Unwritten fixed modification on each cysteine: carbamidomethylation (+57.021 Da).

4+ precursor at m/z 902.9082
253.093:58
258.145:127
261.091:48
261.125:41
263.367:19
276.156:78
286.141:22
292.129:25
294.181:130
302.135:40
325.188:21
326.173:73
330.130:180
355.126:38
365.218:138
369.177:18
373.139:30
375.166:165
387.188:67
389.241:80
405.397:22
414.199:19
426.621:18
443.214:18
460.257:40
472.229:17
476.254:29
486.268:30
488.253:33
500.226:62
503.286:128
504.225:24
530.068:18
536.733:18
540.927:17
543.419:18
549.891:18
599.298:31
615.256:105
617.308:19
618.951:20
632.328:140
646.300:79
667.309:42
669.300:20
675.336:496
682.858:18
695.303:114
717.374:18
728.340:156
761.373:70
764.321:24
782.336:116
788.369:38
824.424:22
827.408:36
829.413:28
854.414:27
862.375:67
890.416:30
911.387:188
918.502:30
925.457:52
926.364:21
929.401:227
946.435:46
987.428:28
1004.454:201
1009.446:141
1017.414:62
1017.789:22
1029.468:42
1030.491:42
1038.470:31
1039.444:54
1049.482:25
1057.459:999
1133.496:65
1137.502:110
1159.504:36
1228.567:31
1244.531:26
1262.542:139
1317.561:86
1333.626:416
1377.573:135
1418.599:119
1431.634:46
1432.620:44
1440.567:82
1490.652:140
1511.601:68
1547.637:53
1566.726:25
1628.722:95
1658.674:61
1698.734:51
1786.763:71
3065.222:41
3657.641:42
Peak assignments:
m/z 276.156: y2
m/z 389.241: y3
m/z 503.286: y4
m/z 632.328: y5
m/z 761.373: y6
m/z 890.416: y7
m/z 1004.454: y8
m/z 1133.496: y9
m/z 1262.542: y10
m/z 1377.573: y11
m/z 1490.652: y12
m/z 1698.734: y14
m/z 646.300: y16³⁺
m/z 1017.789: y25³⁺
m/z 330.130: b3
m/z 443.214: b4
m/z 695.303: b6
m/z 782.336: b7
m/z 929.401: b8
m/z 1057.459: b9
m/z 1317.561: b11
m/z 1431.634: b12
m/z 258.145: y2-H2O
m/z 987.428: y8-NH3
m/z 1244.531: y10-H2O
m/z 764.321: b7-H2O
m/z 911.387: b8-H2O
m/z 1039.444: b9-H2O
m/z 1137.502: b10-NH3
m/z 302.135: a3
m/z 667.309: a6
m/z 1029.468: a9
m/z 253.093: int. DH
m/z 261.125: int. PY
m/z 355.126: int. EEN-H2O
m/z 373.139: int. EEN
m/z 375.166: int. PYN
m/z 488.253: int. PYNI
m/z 500.226: int. HSFQ
ID: DDVIDHSFQPYNIQTHAHLDEENEEENLEK, probability 99%
Molecular formula: C154H226N42O59
Theoretical neutral mass: 3607.5975 Da
Explained intensity: 54%
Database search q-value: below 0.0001
Protein match: Erythrocyte membrane protein, putative (A0A5K4F7L8)
Position in protein: 1387-1416
Protein's organism: Schistosoma mansoni
Precursor neutral mass: 3607.604 Da
Order not fixed by the main ion series: D1-V3, P10-Y11, I13-Q14, T15-H16, A17-H18, E29-K30

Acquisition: Sample species: Schistosoma mansoni. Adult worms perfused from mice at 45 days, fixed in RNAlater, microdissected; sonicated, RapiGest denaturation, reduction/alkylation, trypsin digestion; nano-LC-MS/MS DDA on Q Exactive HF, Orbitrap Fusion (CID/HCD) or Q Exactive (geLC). Recorded for this sample: material: esophageal fragment; time: adult, 45 days after mouse infection. The sample was digested using trypsin.